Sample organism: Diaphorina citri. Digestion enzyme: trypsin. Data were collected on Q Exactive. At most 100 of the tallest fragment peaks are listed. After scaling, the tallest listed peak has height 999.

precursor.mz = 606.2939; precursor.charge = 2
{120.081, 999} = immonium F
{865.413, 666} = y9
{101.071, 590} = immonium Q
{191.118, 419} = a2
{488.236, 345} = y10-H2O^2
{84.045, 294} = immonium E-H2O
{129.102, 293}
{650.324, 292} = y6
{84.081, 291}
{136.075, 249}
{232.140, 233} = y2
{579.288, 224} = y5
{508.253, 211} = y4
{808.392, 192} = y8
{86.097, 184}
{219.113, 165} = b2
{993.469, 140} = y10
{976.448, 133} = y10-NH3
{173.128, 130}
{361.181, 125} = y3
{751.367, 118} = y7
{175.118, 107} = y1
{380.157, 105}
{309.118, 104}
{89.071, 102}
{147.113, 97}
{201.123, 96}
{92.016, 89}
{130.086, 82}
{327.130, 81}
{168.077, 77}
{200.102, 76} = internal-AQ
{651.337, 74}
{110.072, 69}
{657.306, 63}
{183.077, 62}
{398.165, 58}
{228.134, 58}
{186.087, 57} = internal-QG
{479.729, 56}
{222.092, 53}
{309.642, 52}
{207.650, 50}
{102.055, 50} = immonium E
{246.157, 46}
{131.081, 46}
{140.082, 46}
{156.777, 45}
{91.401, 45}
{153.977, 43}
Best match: FAQGGTAAFEGR [near certain]
PTMs: none
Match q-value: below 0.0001
Organism: Diaphorina citri